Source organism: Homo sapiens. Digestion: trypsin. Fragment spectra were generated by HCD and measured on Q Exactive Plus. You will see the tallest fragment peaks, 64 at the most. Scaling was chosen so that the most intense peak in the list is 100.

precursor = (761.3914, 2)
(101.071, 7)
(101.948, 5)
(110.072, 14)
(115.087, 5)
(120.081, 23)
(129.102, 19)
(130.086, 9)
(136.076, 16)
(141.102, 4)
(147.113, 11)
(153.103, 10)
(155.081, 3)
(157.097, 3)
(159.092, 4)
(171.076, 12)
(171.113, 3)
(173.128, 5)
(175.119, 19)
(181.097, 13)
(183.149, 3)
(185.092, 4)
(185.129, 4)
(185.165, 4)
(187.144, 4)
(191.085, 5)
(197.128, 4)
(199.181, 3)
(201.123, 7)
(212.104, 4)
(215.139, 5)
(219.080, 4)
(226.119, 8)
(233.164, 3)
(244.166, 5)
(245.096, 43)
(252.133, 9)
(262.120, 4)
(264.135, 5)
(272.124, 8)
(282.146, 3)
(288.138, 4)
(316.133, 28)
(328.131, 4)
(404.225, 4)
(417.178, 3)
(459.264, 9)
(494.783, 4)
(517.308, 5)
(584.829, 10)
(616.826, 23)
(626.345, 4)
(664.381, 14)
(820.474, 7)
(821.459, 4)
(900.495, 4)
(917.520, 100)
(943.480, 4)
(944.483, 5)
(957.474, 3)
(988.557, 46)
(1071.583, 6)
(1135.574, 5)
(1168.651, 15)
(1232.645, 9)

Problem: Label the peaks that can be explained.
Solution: 175.119 y1; 404.225 y3; 517.308 y4; 664.381 y5; 820.474 y7; 917.520 y8; 459.264 y8++; 988.557 y9; 494.783 y9++; 1232.645 y11; 616.826 y11++; 900.495 y8-NH3; 1168.651 y11-CH4SO; 584.829 y11-CH4SO++; 171.076 b2-H2O; 272.124 b3-H2O; 129.102 internal GV-CO; 155.081 internal PG; 157.097 internal GV; 187.144 internal LT-CO; 191.085 internal M(ox)A-CO; 197.128 internal LT-H2O; 215.139 internal LT; 219.080 internal M(ox)A; 226.119 internal APG; 245.096 internal PM(ox); 316.133 internal PM(ox)A; 417.178 internal TPM(ox)A; 101.071 imm. Q; 120.081 imm. F

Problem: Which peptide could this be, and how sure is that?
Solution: STTPM(ox)APGVFLTQR
Est. probability: 99%
Not ruled out: nothing close

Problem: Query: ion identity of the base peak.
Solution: The peak at m/z 917.520 comes from y8, that is, the last 8 residues (PGVFLTQR), charge 1+.

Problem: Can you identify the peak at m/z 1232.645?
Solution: Assignment for m/z 1232.645: y11, i.e. the last 11 residues (PMAPGVFLTQR), charge 1+.